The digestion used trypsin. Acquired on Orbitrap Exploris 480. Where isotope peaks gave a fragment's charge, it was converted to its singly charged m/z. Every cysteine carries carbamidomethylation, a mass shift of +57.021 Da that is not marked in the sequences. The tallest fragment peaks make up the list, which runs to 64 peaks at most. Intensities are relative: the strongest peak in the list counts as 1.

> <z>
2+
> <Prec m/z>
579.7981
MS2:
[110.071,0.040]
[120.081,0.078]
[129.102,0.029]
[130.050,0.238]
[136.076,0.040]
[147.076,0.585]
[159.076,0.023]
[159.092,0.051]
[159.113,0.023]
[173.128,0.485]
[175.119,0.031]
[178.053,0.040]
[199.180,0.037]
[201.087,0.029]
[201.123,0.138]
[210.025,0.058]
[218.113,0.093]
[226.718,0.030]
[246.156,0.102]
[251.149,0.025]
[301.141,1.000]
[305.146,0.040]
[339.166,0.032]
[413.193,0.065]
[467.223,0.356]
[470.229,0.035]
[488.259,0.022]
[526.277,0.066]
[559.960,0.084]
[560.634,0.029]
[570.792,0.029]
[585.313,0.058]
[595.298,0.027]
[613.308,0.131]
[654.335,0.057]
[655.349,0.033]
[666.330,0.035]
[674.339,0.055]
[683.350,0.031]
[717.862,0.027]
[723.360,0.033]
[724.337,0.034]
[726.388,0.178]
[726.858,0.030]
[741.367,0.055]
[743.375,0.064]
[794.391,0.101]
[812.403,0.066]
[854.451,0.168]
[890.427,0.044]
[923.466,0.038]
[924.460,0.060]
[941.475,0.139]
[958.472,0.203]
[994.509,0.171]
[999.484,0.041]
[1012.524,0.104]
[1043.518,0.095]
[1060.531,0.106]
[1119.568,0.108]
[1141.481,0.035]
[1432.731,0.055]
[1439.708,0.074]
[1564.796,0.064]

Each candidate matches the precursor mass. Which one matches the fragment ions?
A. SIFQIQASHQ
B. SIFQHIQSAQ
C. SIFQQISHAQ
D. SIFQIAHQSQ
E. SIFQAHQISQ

It's B: SIFQHIQSAQ. The number of matched b and y ions is 5 for A, 11 for B, 7 for C, 5 for D and 6 for E.

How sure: 99%
Fragment assignments:
y1 +Q	147.076
y2 +A	218.113
y3 +S	305.146
y6 +HIQ	683.350
y8 +FQ	958.472
b2 +SI	201.123
b5 +FQH	613.308
b6 +I	726.388
b7 +Q	854.451
b8 +S	941.475
b9 +A	1012.524
y1-NH3	130.050
y2-NH3	201.087
y6-NH3	666.330
y7-NH3	794.391
b5-H2O	595.298
b8-H2O	923.466
b8-NH3	924.460
b9-H2O	994.509
a2	173.128
a5	585.313
p-H2O^2	570.792
int(SA)	159.076
int(HI)	251.149
int(FQH)	413.193
int(IFQH)	526.277
immonium H	110.071
immonium F	120.081